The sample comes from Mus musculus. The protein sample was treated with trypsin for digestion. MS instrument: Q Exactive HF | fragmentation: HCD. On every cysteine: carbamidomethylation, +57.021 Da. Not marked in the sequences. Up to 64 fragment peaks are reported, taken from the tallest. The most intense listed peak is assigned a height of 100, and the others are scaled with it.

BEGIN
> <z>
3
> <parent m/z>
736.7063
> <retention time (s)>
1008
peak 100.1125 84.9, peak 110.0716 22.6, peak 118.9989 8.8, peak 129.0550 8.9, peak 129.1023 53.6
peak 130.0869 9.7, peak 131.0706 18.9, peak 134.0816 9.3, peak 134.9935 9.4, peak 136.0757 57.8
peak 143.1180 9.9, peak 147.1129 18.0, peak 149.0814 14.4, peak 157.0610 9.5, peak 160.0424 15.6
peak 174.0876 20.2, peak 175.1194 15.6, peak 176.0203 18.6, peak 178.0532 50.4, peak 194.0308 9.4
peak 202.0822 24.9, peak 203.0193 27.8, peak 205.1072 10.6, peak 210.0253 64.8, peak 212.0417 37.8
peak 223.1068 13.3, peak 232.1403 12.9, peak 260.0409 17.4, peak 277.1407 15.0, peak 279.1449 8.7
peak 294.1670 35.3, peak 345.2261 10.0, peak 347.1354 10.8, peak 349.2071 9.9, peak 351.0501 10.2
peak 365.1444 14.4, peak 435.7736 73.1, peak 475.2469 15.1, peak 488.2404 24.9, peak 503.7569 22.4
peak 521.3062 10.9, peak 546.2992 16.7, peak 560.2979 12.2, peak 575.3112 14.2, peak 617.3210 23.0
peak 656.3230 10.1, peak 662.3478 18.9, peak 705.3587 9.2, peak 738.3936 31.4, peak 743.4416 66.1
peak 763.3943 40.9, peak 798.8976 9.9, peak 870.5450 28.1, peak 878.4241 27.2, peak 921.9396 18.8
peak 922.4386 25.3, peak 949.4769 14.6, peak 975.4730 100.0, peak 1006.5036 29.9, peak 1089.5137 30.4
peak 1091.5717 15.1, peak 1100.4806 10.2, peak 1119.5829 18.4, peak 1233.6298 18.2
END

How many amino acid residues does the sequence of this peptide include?
It contains 21 residues.

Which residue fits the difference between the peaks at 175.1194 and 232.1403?
For a gap of 57.0209, the match is glycine (G), with residue mass 57.0215.

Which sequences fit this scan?
HRPGALTTN(+0.98)GINPDTSTEIGR
Assignment confidence: 90%

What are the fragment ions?
110.0716 [immonium H], 175.1194 [y1], 232.1403 [y2], 277.1407 [b2-17], 294.1670 [b2], 345.2261 [y3], 475.2469 [b9(2+)], 488.2404 [y9(2+)], 503.7569 [b10(2+)], 560.2979 [b11(2+)], 575.3112 [y5], 617.3210 [b12(2+)], 662.3478 [y6], 763.3943 [y7], 878.4241 [y8], 949.4769 [b9], 975.4730 [y9], 1006.5036 [b10], 1089.5137 [y10], 1119.5829 [b11], 1233.6298 [b12]

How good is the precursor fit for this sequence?
The calculated m/z equals 736.7050; accordingly, the error equals +1.8 ppm.

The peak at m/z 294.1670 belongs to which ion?
The ion b2 gives the peak at m/z 294.1670; it corresponds to the first 2 residues (HR), charge 1+.

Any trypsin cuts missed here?
Missed sites: 0.

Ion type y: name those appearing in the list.
y1, y2, y3, y5, y6, y7, y8, y9 and y10.